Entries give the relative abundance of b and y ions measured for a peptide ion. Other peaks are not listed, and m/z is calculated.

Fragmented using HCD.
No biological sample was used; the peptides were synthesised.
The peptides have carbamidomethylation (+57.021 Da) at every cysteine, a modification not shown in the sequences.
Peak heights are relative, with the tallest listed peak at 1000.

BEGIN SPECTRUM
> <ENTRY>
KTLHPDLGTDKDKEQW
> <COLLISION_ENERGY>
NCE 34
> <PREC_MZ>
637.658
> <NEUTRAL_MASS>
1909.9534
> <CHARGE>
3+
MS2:
- (1431.675,41) = y12
- (1334.622,27) = y11
- (1321.675,14) = b12
- (1219.595,55) = y10
- (1106.511,110) = y9
- (1078.553,68) = b10
- (1049.490,41) = y8
- (963.526,27) = b9
- (948.442,110) = y7
- (891.936,110) = y15^2
- (862.478,55) = b8
- (853.939,82) = b15^2
- (841.413,68) = y14^2
- (833.415,151) = y6
- (805.457,55) = b7
- (789.910,96) = b14^2
- (784.871,151) = y13^2
- (725.388,55) = b13^2
- (716.341,411) = y12^2
- (705.320,164) = y5
- (692.373,247) = b6
- (667.815,41) = y11^2
- (661.341,55) = b12^2
- (610.301,192) = y10^2
- (590.293,123) = y4
- (553.759,55) = y9^2
- (539.780,27) = b10^2
- (525.249,55) = y8^2
- (482.267,27) = b9^2
- (480.293,1000) = b4
- (474.725,41) = y7^2
- (462.198,27) = y3
- (431.743,68) = b8^2
- (417.211,82) = y6^2
- (403.232,41) = b7^2
- (346.690,301) = b6^2
- (343.234,82) = b3
- (333.156,151) = y2
- (230.150,82) = b2
- (205.097,520) = y1
END SPECTRUM

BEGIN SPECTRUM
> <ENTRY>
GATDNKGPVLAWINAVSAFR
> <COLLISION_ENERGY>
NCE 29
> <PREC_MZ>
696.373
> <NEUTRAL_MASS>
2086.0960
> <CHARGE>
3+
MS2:
- (1210.621,140) = b12
- (1134.605,80) = y10
- (1063.568,250) = y9
- (1024.542,480) = b11
- (953.505,120) = b10
- (877.489,420) = y8
- (840.421,170) = b9
- (764.405,1000) = y7
- (754.896,100) = b15^2
- (662.356,20) = b13^2
- (650.362,240) = y6
- (605.814,130) = b12^2
- (579.325,290) = y5
- (532.288,20) = y9^2
- (512.775,150) = b11^2
- (480.257,270) = y4
- (477.256,100) = b10^2
- (393.224,30) = y3
- (175.119,60) = y1
- (129.066,10) = b2
END SPECTRUM

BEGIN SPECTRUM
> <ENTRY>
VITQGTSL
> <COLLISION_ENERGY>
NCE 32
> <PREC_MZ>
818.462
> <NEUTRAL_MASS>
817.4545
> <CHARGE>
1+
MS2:
- (687.367,60) = b7
- (606.309,370) = y6
- (600.335,60) = b6
- (505.262,250) = y5
- (499.287,240) = b5
- (442.266,120) = b4
- (377.203,110) = y4
- (320.182,60) = y3
- (314.207,350) = b3
- (219.134,300) = y2
- (213.160,1000) = b2
END SPECTRUM

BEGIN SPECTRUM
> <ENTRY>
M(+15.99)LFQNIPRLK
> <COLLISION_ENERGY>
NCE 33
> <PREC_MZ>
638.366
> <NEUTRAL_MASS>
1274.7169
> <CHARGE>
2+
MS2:
- (1128.689,70) = y9
- (1015.605,710) = y8
- (868.536,580) = y7
- (763.381,50) = b6
- (740.478,540) = y6
- (650.297,60) = b5
- (626.435,220) = y5
- (564.848,40) = y9^2
- (536.254,40) = b4
- (513.351,1000) = y4
- (508.306,170) = y8^2
- (434.772,30) = y7^2
- (416.298,60) = y3
- (408.195,330) = b3
- (261.127,440) = b2
- (260.197,20) = y2
- (147.113,60) = y1
END SPECTRUM

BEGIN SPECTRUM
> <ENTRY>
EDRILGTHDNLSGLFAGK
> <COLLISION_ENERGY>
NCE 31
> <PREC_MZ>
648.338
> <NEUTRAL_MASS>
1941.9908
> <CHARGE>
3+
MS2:
- (1037.501,59) = b9
- (1021.531,412) = y10
- (906.504,323) = y9
- (870.439,118) = b16^2
- (834.921,235) = b15^2
- (792.461,265) = y8
- (785.415,588) = b7
- (761.386,618) = b14^2
- (715.375,59) = y14^2
- (704.844,1000) = b13^2
- (684.367,177) = b6
- (679.377,706) = y7
- (676.334,177) = b12^2
- (658.833,118) = y13^2
- (632.818,471) = b11^2
- (627.346,206) = b5
- (592.345,235) = y6
- (579.799,353) = y11^2
- (576.276,1000) = b10^2
- (535.324,29) = y5
- (519.254,853) = b9^2
- (514.262,59) = b4
- (461.741,265) = b8^2
- (422.240,353) = y4
- (401.178,118) = b3
- (275.171,500) = y3
- (204.134,853) = y2
- (147.113,323) = y1
END SPECTRUM

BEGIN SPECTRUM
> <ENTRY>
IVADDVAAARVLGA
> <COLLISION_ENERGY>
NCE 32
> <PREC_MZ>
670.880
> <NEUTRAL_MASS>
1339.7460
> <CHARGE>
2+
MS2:
- (1227.669,80) = y13
- (1194.684,10) = b12
- (1128.601,1000) = y12
- (1081.600,60) = b11
- (1057.564,300) = y11
- (982.532,110) = b10
- (942.537,260) = y10
- (827.510,280) = y9
- (728.441,900) = y8
- (657.404,390) = y7
- (613.319,20) = b6
- (586.367,220) = y6
- (541.304,20) = b11^2
- (515.330,110) = y5
- (514.251,130) = b5
- (491.769,60) = b10^2
- (399.224,60) = b4
- (284.197,130) = b3
- (260.160,40) = y3
- (213.160,930) = b2
- (147.076,50) = y2
END SPECTRUM

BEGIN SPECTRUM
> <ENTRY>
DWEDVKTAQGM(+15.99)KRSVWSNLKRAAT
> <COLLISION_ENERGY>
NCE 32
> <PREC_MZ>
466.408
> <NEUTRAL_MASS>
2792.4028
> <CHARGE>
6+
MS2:
- (924.997,52) = y16^2
- (860.967,69) = y15^2
- (860.495,121) = y8
- (773.463,121) = y7
- (717.060,172) = y19^3
- (674.362,655) = y18^3
- (659.420,207) = y6
- (640.679,535) = y17^3
- (617.000,621) = y16^3
- (616.841,69) = y11^2
- (574.314,1000) = y15^3
- (546.336,724) = y5
- (546.183,69) = b4
- (523.791,276) = y9^2
- (463.597,69) = y12^3
- (431.156,138) = b3
- (430.751,241) = y8^2
- (418.241,466) = y4
- (387.235,138) = y7^2
- (330.214,224) = y6^2
- (302.114,741) = b2
- (273.672,69) = y5^2
- (262.140,34) = y3
- (191.103,69) = y2
- (120.066,983) = y1
END SPECTRUM

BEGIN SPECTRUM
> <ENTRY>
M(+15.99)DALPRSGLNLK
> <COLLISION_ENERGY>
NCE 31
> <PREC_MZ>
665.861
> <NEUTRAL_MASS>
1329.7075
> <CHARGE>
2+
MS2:
- (1184.609,350) = b11
- (1183.679,80) = y11
- (1071.525,490) = b10
- (1068.652,110) = y10
- (997.615,190) = y9
- (957.482,160) = b9
- (884.531,990) = y8
- (592.808,80) = b11^2
- (592.343,80) = y11^2
- (536.266,310) = b10^2
- (534.830,1000) = y10^2
- (499.311,60) = y9^2
- (487.324,40) = y4
- (479.245,40) = b9^2
- (447.191,140) = b4
- (442.769,140) = y8^2
- (374.240,100) = y3
- (334.107,660) = b3
- (263.070,430) = b2
- (260.197,210) = y2
- (147.113,370) = y1
END SPECTRUM

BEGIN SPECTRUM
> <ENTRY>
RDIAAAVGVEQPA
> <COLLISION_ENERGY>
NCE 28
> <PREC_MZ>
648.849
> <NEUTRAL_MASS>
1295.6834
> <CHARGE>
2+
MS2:
- (1110.590,630) = b11
- (982.532,200) = b10
- (853.489,200) = b9
- (754.421,190) = b8
- (697.399,210) = b7
- (604.325,20) = b12^2
- (600.299,20) = y6
- (598.331,90) = b6
- (527.294,50) = b5
- (491.769,40) = b10^2
- (456.257,20) = b4
- (444.209,20) = y4
- (427.248,100) = b9^2
- (385.219,20) = b3
- (377.714,110) = b8^2
- (349.203,20) = b7^2
- (315.166,40) = y3
- (187.108,1000) = y2
END SPECTRUM

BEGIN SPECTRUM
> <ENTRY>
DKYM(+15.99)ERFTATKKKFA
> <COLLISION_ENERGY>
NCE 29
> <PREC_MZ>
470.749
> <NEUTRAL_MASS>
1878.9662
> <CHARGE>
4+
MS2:
- (722.456,18) = y6
- (663.880,18) = y11^2
- (630.290,18) = b10^2
- (621.408,54) = y5
- (597.647,89) = b14^3
- (588.987,54) = y14^3
- (579.766,54) = b9^2
- (548.624,71) = b13^3
- (546.289,1000) = y13^3
- (544.247,36) = b8^2
- (521.308,18) = y9^2
- (493.313,143) = y4
- (491.934,71) = y12^3
- (365.218,36) = y3
- (361.732,54) = y6^2
- (311.208,36) = y5^2
- (244.129,71) = b2
- (237.123,54) = y2
END SPECTRUM

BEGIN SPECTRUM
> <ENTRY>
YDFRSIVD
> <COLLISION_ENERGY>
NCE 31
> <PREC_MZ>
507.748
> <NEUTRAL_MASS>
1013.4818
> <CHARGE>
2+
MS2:
- (881.452,190) = b7
- (851.426,330) = y7
- (782.383,1000) = b6
- (736.399,380) = y6
- (669.299,190) = b5
- (589.330,50) = y5
- (582.267,50) = b4
- (391.695,60) = b6^2
- (335.153,30) = b5^2
- (279.098,140) = b2
- (233.113,300) = y2
- (134.045,230) = y1
END SPECTRUM

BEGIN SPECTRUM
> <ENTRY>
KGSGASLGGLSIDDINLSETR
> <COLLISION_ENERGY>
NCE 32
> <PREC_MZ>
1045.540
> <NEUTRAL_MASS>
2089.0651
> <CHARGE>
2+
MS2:
- (1961.977,60) = y20
- (1904.956,30) = y19
- (1817.924,60) = y18
- (1814.913,40) = b19
- (1760.902,50) = y17
- (1689.865,270) = y16
- (1602.833,270) = y15
- (1598.838,60) = b17
- (1489.749,1000) = y14
- (1485.754,30) = b16
- (1432.728,390) = y13
- (1375.706,200) = y12
- (1371.711,50) = b15
- (1262.622,780) = y11
- (1258.627,280) = b14
- (1175.590,290) = y10
- (1143.600,210) = b13
- (1062.506,570) = y9
- (981.492,110) = y20^2
- (947.479,660) = y8
- (915.489,130) = b11
- (880.955,20) = y17^2
- (845.436,40) = y16^2
- (832.452,960) = y7
- (828.457,330) = b10
- (743.381,20) = b16^2
- (719.368,360) = y6
- (715.373,130) = b9
- (658.352,220) = b8
- (629.817,20) = b14^2
- (605.325,200) = y5
- (601.330,560) = b7
- (588.299,40) = y10^2
- (492.241,420) = y4
- (488.246,300) = b6
- (458.248,30) = b11^2
- (405.209,120) = y3
- (401.214,420) = b5
- (330.177,80) = b4
- (276.167,650) = y2
- (273.156,140) = b3
- (186.124,110) = b2
- (175.119,280) = y1
END SPECTRUM

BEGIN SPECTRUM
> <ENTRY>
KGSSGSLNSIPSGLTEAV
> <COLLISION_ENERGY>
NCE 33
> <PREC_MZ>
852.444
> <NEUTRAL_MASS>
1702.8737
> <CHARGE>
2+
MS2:
- (1386.722,20) = b15
- (1285.675,70) = b14
- (1172.591,80) = b13
- (1115.569,40) = b12
- (1028.537,10) = b11
- (931.484,1000) = b10
- (818.400,120) = b9
- (793.905,20) = b17^2
- (773.404,400) = y8
- (731.368,110) = b8
- (693.865,40) = b15^2
- (676.351,30) = y7
- (643.341,30) = b14^2
- (617.325,80) = b7
- (589.319,20) = y6
- (586.799,40) = b13^2
- (558.288,10) = b12^2
- (504.241,30) = b6
- (466.246,30) = b10^2
- (419.214,40) = y4
- (417.209,20) = b5
- (409.704,20) = b9^2
- (318.166,20) = y3
- (189.123,140) = y2
- (186.124,10) = b2
- (118.086,100) = y1
END SPECTRUM